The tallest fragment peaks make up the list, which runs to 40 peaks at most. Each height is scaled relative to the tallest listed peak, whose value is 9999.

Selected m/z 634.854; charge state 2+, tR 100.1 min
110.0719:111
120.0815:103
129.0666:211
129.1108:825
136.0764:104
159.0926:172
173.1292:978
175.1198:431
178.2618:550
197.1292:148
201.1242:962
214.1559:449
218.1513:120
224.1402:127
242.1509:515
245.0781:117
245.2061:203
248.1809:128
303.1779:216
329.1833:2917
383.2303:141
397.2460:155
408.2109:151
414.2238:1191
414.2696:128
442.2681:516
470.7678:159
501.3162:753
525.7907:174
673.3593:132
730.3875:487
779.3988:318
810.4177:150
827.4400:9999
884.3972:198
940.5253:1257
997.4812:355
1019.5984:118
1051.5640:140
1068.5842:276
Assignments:
mz,ion
175.1198,y1 +R
501.3162,y5
673.3593,y7 +GD
730.3875,y8 +G
827.4400,y9 +P
414.2238,y9++
940.5253,y10 +L
470.7678,y10++
1068.5842,y11 +Q
201.1242,b2 +SL
329.1833,b3 +Q
442.2681,b4 +L
810.4177,y9-NH3
1051.5640,y11-NH3
525.7907,y11-H2O++
173.1292,a2
414.2696,a4
129.0666,internal AG
214.1559,internal LQ-CO
242.1509,internal LQ
Candidate peptides:
1. SLQLPGGDAGVVR (very strong, 99%)
Molecular formula: C54H93N17O18
Calculated monoisotopic mass: 1267.6884 Da
From protein: Phosphoribosylformylglycinamidine synthase subunit PurL (purL, Q2K7X0)
Location: 432-444
Cleavage: one end was not made by the enzyme
Order not shown by the fragments: S1-L2, G7-D8, A9-V12

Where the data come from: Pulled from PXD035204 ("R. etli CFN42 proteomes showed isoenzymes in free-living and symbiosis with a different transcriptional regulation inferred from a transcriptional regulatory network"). Sampled organism(s): Rhizobium etli CFN 42. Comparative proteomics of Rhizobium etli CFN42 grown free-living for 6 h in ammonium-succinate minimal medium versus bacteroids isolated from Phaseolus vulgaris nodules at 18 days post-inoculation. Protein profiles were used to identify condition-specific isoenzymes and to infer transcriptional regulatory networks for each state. The sample: strain: CFN42; material: bacteroids from root nodules; setting: symbiosis with Phaseolus vulgaris; time: 18 days post-inoculation. Peptides were produced with trypsin as the protease. The instrument was LTQ, and the fragmentation method was HCD.